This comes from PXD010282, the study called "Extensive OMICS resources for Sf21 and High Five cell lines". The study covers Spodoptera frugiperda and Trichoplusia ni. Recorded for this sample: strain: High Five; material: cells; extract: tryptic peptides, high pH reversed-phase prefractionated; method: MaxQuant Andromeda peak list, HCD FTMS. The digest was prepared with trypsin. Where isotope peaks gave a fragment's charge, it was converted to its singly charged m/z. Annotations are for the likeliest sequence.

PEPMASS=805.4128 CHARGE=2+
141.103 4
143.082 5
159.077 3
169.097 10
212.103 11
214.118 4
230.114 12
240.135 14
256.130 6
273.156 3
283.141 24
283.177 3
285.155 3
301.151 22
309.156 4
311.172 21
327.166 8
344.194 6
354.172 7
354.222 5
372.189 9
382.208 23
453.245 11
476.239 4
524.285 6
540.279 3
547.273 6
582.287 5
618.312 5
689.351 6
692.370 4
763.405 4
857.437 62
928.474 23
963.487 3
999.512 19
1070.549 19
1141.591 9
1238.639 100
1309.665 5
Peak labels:
141.10: int AP-CO
143.08: b2
159.08: int AS
169.10: int AP
212.10: b3-H2O
214.12: int AAA
230.11: b3
240.14: int AAP
273.16: a4
283.14: b4-H2O
285.16: int AAAA
301.15: b4
311.17: int AAPA
327.17: int SAAP
344.19: a5
372.19: b5
382.21: int PAAAA
453.25: int PAAAAA
476.24: y4
540.28: b7
547.27: y5
618.31: y6
689.35: y7
857.44: y9
928.47: y10
999.51: y11
1070.55: y12
1141.59: y13
1238.64: y14
1309.67: y15
Possible peptides:
1. AASAAPAAAAPAAAAAEEK (prob. 0.99)
Calculated monoisotopic mass: 1608.8107 Da | Backbone bonds with an ion: 13 of 18 | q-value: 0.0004 | From protein: 60S acidic ribosomal protein P0 (LOC113492956, A0A7E5VDX7) | Position in protein: 279-297 | Protein's organism: Trichoplusia ni | Observed mass: 1608.811 Da | Termini: one end was not made by the enzyme